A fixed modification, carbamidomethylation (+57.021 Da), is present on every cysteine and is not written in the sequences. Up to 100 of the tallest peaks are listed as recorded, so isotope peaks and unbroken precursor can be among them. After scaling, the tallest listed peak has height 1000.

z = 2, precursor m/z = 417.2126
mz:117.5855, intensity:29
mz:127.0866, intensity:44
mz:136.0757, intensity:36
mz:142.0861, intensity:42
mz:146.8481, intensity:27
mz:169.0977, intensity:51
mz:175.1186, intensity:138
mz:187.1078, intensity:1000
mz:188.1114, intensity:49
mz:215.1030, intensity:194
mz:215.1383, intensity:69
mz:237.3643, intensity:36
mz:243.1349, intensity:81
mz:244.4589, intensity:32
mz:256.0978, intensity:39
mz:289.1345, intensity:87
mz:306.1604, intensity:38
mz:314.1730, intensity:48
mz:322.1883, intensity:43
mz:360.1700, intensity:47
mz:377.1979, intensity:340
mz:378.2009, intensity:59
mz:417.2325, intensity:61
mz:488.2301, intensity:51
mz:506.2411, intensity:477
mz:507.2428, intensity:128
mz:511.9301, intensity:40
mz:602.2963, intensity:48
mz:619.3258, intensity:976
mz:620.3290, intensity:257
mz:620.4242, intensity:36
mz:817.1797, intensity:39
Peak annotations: 175.1186 [y1], 187.1078 [a2], 188.1114 [a2 isotope], 215.1030 [b2], 215.1383 [int LE-CO], 243.1349 [int LE], 289.1345 [y2-NH3], 306.1604 [y2], 314.1730 [int LEA], 360.1700 [y3-NH3], 377.1979 [y3], 378.2009 [y3 isotope], 488.2301 [y4-H2O], 506.2411 [y4], 507.2428 [y4 isotope], 602.2963 [y5-NH3], 619.3258 [y5], 620.3290 [y5 isotope]
Likeliest peptide: DVLEAMR
Confidence in the match: 99%
Also possible: none
Chemical formula: C34H60N10O12S; Calculated monoisotopic mass: 832.4113 Da; Share of listed intensity explained: 88%; Bonds covered: 5 of 6; Measured neutral mass: 832.411 Da; Residues the ladder does not order: D1-V2

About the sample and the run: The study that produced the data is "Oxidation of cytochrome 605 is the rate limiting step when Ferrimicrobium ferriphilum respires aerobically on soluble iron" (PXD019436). Sample origin: Ferrimicrobium acidiphilum DSM 19497. Conditions of this sample: strain: DSM 19497; material: cells. Cleavage enzyme: trypsin. Measured on Orbitrap Fusion (HCD).